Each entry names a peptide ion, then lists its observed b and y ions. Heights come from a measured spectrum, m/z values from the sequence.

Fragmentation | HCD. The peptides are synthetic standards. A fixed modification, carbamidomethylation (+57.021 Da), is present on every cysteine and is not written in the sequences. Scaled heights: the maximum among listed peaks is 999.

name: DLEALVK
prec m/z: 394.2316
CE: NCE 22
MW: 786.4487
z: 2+
mass: 147.113 | i: 80 | id: y1
mass: 229.118 | i: 280 | id: b2
mass: 246.181 | i: 70 | id: y2
mass: 336.718 | i: 60 | id: y6++
mass: 358.161 | i: 30 | id: b3
mass: 359.265 | i: 40 | id: y3
mass: 429.198 | i: 30 | id: b4
mass: 430.302 | i: 220 | id: y4
mass: 559.345 | i: 999 | id: y5
mass: 672.429 | i: 20 | id: y6

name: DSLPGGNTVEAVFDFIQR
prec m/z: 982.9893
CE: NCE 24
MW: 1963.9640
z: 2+
mass: 175.119 | i: 20 | id: y1
mass: 203.066 | i: 10 | id: b2
mass: 303.178 | i: 30 | id: y2
mass: 316.150 | i: 10 | id: b3
mass: 416.262 | i: 20 | id: y3
mass: 563.330 | i: 40 | id: y4
mass: 678.357 | i: 30 | id: y5
mass: 742.337 | i: 10 | id: b8
mass: 825.425 | i: 999 | id: y6
mass: 841.405 | i: 20 | id: b9
mass: 881.960 | i: 50 | id: y16++
mass: 924.494 | i: 40 | id: y7
mass: 995.531 | i: 40 | id: y8
mass: 1124.573 | i: 80 | id: y9
mass: 1140.553 | i: 10 | id: b12
mass: 1223.642 | i: 30 | id: y10
mass: 1324.690 | i: 20 | id: y11
mass: 1649.828 | i: 40 | id: y15

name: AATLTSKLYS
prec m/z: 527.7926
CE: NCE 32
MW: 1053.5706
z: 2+
mass: 106.050 | i: 330 | id: y1
mass: 143.081 | i: 420 | id: b2
mass: 244.129 | i: 599 | id: b3
mass: 269.113 | i: 280 | id: y2
mass: 299.166 | i: 40 | id: y5++
mass: 357.213 | i: 50 | id: b4
mass: 382.197 | i: 30 | id: y3
mass: 406.232 | i: 20 | id: y7++
mass: 458.261 | i: 90 | id: b5
mass: 492.274 | i: 100 | id: y9++
mass: 510.292 | i: 210 | id: y4
mass: 545.293 | i: 30 | id: b6
mass: 597.324 | i: 340 | id: y5
mass: 673.388 | i: 130 | id: b7
mass: 698.372 | i: 999 | id: y6
mass: 786.472 | i: 410 | id: b8
mass: 811.456 | i: 240 | id: y7
mass: 912.504 | i: 140 | id: y8
mass: 949.535 | i: 60 | id: b9

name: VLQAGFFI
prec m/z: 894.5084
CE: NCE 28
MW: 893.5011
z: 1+
mass: 213.160 | i: 270 | id: b2
mass: 279.170 | i: 470 | id: y2
mass: 341.218 | i: 999 | id: b3
mass: 412.255 | i: 380 | id: b4
mass: 469.277 | i: 410 | id: b5
mass: 554.297 | i: 240 | id: y5
mass: 616.345 | i: 719 | id: b6
mass: 682.356 | i: 270 | id: y6
mass: 763.414 | i: 280 | id: b7

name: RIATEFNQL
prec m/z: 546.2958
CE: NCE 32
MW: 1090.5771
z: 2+
mass: 132.102 | i: 70 | id: y1
mass: 260.160 | i: 50 | id: y2
mass: 270.192 | i: 50 | id: b2
mass: 341.230 | i: 150 | id: b3
mass: 374.203 | i: 10 | id: y3
mass: 416.719 | i: 20 | id: b7++
mass: 442.277 | i: 150 | id: b4
mass: 480.749 | i: 80 | id: b8++
mass: 571.320 | i: 999 | id: b5
mass: 718.388 | i: 549 | id: b6
mass: 832.431 | i: 440 | id: b7
mass: 960.490 | i: 120 | id: b8

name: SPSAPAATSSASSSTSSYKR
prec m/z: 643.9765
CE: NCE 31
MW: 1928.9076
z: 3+
mass: 175.119 | i: 90 | id: y1
mass: 185.092 | i: 230 | id: b2
mass: 272.124 | i: 130 | id: b3
mass: 303.214 | i: 40 | id: y2
mass: 320.674 | i: 20 | id: y5++
mass: 343.161 | i: 140 | id: b4
mass: 371.198 | i: 30 | id: y6++
mass: 414.714 | i: 30 | id: y7++
mass: 440.214 | i: 10 | id: b5
mass: 458.230 | i: 30 | id: y8++
mass: 466.277 | i: 30 | id: y3
mass: 501.746 | i: 30 | id: y9++
mass: 537.265 | i: 20 | id: y10++
mass: 553.309 | i: 50 | id: y4
mass: 580.781 | i: 40 | id: y11++
mass: 582.288 | i: 40 | id: b7
mass: 624.297 | i: 50 | id: y12++
mass: 640.341 | i: 120 | id: y5
mass: 674.821 | i: 110 | id: y13++
mass: 683.336 | i: 20 | id: b8
mass: 710.339 | i: 120 | id: y14++
mass: 741.389 | i: 100 | id: y6
mass: 745.858 | i: 110 | id: y15++
mass: 794.384 | i: 999 | id: y16++
mass: 828.421 | i: 130 | id: y7
mass: 829.903 | i: 120 | id: y17++
mass: 857.400 | i: 20 | id: b10
mass: 873.419 | i: 140 | id: y18++
mass: 915.453 | i: 150 | id: y8
mass: 928.437 | i: 20 | id: b11
mass: 1002.485 | i: 210 | id: y9
mass: 1073.522 | i: 90 | id: y10
mass: 1160.554 | i: 110 | id: y11
mass: 1247.586 | i: 100 | id: y12
mass: 1348.634 | i: 80 | id: y13
mass: 1419.671 | i: 40 | id: y14

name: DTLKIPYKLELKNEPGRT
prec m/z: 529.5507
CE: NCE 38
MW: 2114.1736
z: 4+
mass: 120.066 | i: 400 | id: y1
mass: 215.624 | i: 120 | id: y4++
mass: 217.082 | i: 220 | id: b2
mass: 276.167 | i: 40 | id: y2
mass: 330.166 | i: 20 | id: b3
mass: 333.188 | i: 110 | id: y3
mass: 334.703 | i: 20 | id: b6++
mass: 386.216 | i: 40 | id: y10+++
mass: 401.214 | i: 110 | id: y7++
mass: 430.241 | i: 999 | id: y4
mass: 457.756 | i: 70 | id: y8++
mass: 458.261 | i: 110 | id: b4
mass: 515.619 | i: 70 | id: y13+++
mass: 522.278 | i: 20 | id: y9++
mass: 559.283 | i: 180 | id: y5
mass: 571.345 | i: 250 | id: b5
mass: 578.820 | i: 130 | id: y10++
mass: 642.867 | i: 140 | id: y11++
mass: 668.398 | i: 40 | id: b6
mass: 673.326 | i: 300 | id: y6
mass: 724.399 | i: 40 | id: y12++
mass: 772.925 | i: 230 | id: y13++
mass: 801.421 | i: 90 | id: y7
mass: 829.467 | i: 40 | id: y14++
mass: 831.461 | i: 50 | id: b7
mass: 914.505 | i: 60 | id: y8
mass: 1043.548 | i: 50 | id: y9
mass: 1156.632 | i: 30 | id: y10

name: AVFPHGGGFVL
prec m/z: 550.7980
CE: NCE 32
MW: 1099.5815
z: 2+
mass: 132.102 | i: 480 | id: y1
mass: 171.113 | i: 140 | id: b2
mass: 231.170 | i: 120 | id: y2
mass: 318.181 | i: 30 | id: b3
mass: 435.716 | i: 20 | id: b9++
mass: 552.293 | i: 50 | id: b5
mass: 609.314 | i: 40 | id: b6
mass: 666.336 | i: 30 | id: b7
mass: 686.362 | i: 130 | id: y7
mass: 723.357 | i: 170 | id: b8
mass: 783.415 | i: 140 | id: y8
mass: 870.426 | i: 999 | id: b9
mass: 930.483 | i: 160 | id: y9
mass: 969.494 | i: 320 | id: b10

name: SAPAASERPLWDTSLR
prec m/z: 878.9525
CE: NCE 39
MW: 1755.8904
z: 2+
mass: 159.076 | i: 80 | id: b2
mass: 175.119 | i: 719 | id: y1
mass: 256.129 | i: 160 | id: b3
mass: 288.203 | i: 90 | id: y2
mass: 327.166 | i: 190 | id: b4
mass: 375.235 | i: 80 | id: y3
mass: 398.203 | i: 50 | id: b5
mass: 476.283 | i: 999 | id: y4
mass: 572.317 | i: 130 | id: y9++
mass: 591.310 | i: 90 | id: y5
mass: 636.838 | i: 10 | id: y10++
mass: 770.379 | i: 130 | id: b8
mass: 777.389 | i: 110 | id: y6
mass: 791.897 | i: 10 | id: b15++
mass: 799.918 | i: 80 | id: y14++
mass: 890.473 | i: 50 | id: y7
mass: 980.516 | i: 40 | id: b10
mass: 987.526 | i: 569 | id: y8
mass: 1281.622 | i: 410 | id: b12
mass: 1469.702 | i: 20 | id: b14

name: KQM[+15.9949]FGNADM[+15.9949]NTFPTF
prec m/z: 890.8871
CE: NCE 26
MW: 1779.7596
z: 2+
mass: 267.134 | i: 80 | id: y2
mass: 364.187 | i: 999 | id: y3
mass: 404.196 | i: 20 | id: b3
mass: 511.255 | i: 120 | id: y4
mass: 551.265 | i: 20 | id: b4
mass: 635.763 | i: 100 | id: b11++
mass: 709.297 | i: 40 | id: b12++
mass: 722.329 | i: 20 | id: b6
mass: 757.824 | i: 20 | id: b13++
mass: 793.366 | i: 20 | id: b7
mass: 873.381 | i: 20 | id: y7
mass: 908.393 | i: 40 | id: b8
mass: 1055.428 | i: 20 | id: b9
mass: 1169.471 | i: 20 | id: b10
mass: 1270.519 | i: 50 | id: b11
mass: 1417.588 | i: 270 | id: b12

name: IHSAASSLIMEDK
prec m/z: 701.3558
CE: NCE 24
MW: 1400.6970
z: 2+
mass: 147.113 | i: 20 | id: y1
mass: 251.150 | i: 699 | id: b2
mass: 262.140 | i: 60 | id: y2
mass: 338.182 | i: 100 | id: b3
mass: 391.182 | i: 30 | id: y3
mass: 409.219 | i: 40 | id: b4
mass: 480.257 | i: 70 | id: b5
mass: 522.223 | i: 80 | id: y4
mass: 567.289 | i: 20 | id: b6
mass: 635.307 | i: 30 | id: y5
mass: 644.814 | i: 579 | id: y12++
mass: 654.321 | i: 10 | id: b7
mass: 748.391 | i: 10 | id: y6
mass: 767.405 | i: 30 | id: b8
mass: 835.423 | i: 30 | id: y7
mass: 880.489 | i: 60 | id: b9
mass: 922.455 | i: 110 | id: y8
mass: 993.492 | i: 120 | id: y9
mass: 1011.529 | i: 20 | id: b10
mass: 1064.529 | i: 160 | id: y10
mass: 1140.572 | i: 40 | id: b11
mass: 1151.561 | i: 999 | id: y11
mass: 1255.599 | i: 20 | id: b12

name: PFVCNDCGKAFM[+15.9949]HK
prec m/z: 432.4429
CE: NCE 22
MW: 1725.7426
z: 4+
mass: 147.113 | i: 69 | id: y1
mass: 245.128 | i: 327 | id: b2
mass: 284.172 | i: 34 | id: y2
mass: 325.160 | i: 138 | id: y5++
mass: 332.158 | i: 121 | id: y8+++
mass: 344.197 | i: 310 | id: b3
mass: 370.500 | i: 86 | id: y9+++
mass: 389.207 | i: 34 | id: y6++
mass: 417.718 | i: 620 | id: y7++
mass: 431.207 | i: 69 | id: y3
mass: 461.858 | i: 52 | id: y11+++
mass: 494.881 | i: 103 | id: y12+++
mass: 497.733 | i: 999 | id: y8++
mass: 504.228 | i: 310 | id: b4
mass: 543.904 | i: 69 | id: y13+++
mass: 555.247 | i: 517 | id: y9++
mass: 575.244 | i: 17 | id: b10++
mass: 578.276 | i: 52 | id: y4
mass: 612.268 | i: 224 | id: y10++
mass: 618.270 | i: 121 | id: b5
mass: 649.313 | i: 121 | id: y5
mass: 692.284 | i: 138 | id: y11++
mass: 733.297 | i: 138 | id: b6
mass: 741.818 | i: 17 | id: y12++
mass: 777.408 | i: 17 | id: y6

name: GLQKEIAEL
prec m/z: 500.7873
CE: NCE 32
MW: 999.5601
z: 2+
mass: 132.102 | i: 999 | id: y1
mass: 171.113 | i: 292 | id: b2
mass: 261.145 | i: 90 | id: y2
mass: 299.171 | i: 213 | id: b3
mass: 332.182 | i: 45 | id: y3
mass: 335.200 | i: 22 | id: b6++
mass: 427.266 | i: 101 | id: b4
mass: 445.266 | i: 11 | id: y4
mass: 556.309 | i: 438 | id: b5
mass: 669.393 | i: 438 | id: b6
mass: 702.403 | i: 168 | id: y6
mass: 740.430 | i: 517 | id: b7
mass: 830.462 | i: 112 | id: y7
mass: 869.473 | i: 213 | id: b8